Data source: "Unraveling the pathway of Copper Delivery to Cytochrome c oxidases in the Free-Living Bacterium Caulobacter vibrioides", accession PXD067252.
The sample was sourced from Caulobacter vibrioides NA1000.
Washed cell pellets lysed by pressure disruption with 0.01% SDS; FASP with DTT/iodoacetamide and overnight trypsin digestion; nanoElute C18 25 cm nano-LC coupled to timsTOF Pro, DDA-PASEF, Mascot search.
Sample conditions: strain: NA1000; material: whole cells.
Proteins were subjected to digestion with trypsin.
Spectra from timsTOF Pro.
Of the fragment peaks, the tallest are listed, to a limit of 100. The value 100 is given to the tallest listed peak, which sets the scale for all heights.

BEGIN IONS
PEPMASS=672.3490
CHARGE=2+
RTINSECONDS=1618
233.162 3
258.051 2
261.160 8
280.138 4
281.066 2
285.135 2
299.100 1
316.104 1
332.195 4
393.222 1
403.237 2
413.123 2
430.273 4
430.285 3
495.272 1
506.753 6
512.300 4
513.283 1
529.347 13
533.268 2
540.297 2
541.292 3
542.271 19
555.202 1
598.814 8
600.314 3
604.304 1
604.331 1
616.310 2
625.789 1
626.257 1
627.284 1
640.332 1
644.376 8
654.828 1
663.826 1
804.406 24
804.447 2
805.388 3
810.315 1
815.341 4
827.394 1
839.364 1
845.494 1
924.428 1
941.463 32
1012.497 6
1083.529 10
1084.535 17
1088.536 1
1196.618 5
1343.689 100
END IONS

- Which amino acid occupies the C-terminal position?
  R (arginine).

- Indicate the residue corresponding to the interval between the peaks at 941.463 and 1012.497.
  The match is alanine (A): gap 71.034, residue mass 71.037.

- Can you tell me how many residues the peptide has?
  The peptide has 12 residues.

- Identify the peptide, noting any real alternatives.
  FLAAHC(+57.02)DVGVVR
Confidence: 99%
Not ruled out: none close

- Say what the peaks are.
  prec = 1343.689, y8 = 941.463, y7 = 804.406, y10++ = 542.271, y5 = 529.347, y10 = 1083.529, b2 = 261.160, y11++ = 598.814, y6 = 644.376, y9 = 1012.497, y9++ = 506.753, y11 = 1196.618, a5 = 512.300, b3 = 332.195, b7 = 815.341, y4 = 430.273, AAH internal = 280.138, a2 = 233.162, b5 = 540.297, b4 = 403.237, HC(+57.02)D internal = 413.123, y10-H2O++ = 533.268, y8-NH3 = 924.428, LAAH internal = 393.222, prec-NH3++ = 663.826

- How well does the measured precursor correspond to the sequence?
  We calculate m/z 672.3481, so the error is +1.4 ppm.

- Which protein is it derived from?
  Acyl-CoA dehydrogenase, short-chain specific (CCNA_02564, A0A0H3CA38), residues 19 to 30.

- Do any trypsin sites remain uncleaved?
  It has none.